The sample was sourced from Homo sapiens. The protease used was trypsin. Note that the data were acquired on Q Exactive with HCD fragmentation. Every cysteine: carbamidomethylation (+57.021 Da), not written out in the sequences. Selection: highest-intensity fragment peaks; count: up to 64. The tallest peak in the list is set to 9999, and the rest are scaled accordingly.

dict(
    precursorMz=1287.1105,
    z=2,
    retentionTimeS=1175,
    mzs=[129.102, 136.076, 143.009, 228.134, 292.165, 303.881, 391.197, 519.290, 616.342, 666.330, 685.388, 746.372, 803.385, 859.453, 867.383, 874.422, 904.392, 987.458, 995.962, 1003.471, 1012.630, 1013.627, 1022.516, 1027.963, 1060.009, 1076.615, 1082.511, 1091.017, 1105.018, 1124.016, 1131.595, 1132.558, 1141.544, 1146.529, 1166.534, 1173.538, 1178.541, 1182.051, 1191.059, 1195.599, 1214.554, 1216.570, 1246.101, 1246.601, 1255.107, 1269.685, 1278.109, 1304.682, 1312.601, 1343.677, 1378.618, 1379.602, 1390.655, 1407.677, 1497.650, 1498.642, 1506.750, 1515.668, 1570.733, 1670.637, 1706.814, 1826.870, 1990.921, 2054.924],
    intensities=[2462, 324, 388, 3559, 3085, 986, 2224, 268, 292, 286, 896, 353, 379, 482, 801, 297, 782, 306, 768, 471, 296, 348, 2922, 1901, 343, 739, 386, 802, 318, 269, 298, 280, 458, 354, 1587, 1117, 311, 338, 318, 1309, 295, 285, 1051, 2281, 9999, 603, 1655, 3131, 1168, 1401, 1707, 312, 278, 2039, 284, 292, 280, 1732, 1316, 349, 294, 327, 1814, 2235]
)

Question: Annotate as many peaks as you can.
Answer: y7 = 867.383, y9 +SK = 1082.511, y10 +L = 1195.599, y12 +PD = 1407.677, y13 +Y = 1570.733, y17 = 2054.924, y17²⁺ = 1027.963, y19²⁺ +YK = 1173.538, b2 +LN = 228.134, b3 +Y = 391.197, b4 +K = 519.290, b5 +P = 616.342, b7 +EE = 874.422, b8 +E = 1003.471, b9 +Y = 1166.534, b11 +PD = 1378.618, b14 +LSK = 1706.814, b18²⁺ = 1105.018, b19²⁺ +M[Oxidation] = 1178.541, y1-H2O = 129.102, y6-CH4SO = 666.330, y7-CH4SO = 803.385, y10-CH4SO = 1131.595, y12-CH4SO = 1343.677, y12-NH3 = 1390.655, y13-CH4SO = 1506.750, y17-CH4SO = 1990.921, y17-CH4SO²⁺ = 995.962, y19-CH4SO²⁺ = 1141.544, b15-NH3 = 1826.870, precursor-CH4SO²⁺ = 1255.107, precursor-H2O²⁺ = 1278.109, Imm-Y = 136.076

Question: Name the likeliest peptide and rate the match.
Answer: LNYKPEEEYPDLSKHNNHM[Oxidation]AK
Probability correct: 0.99
Alternative assignments: none found

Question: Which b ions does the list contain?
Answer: b2, b3, b4, b5, b7, b8, b9, b11, b14, b18 and b19.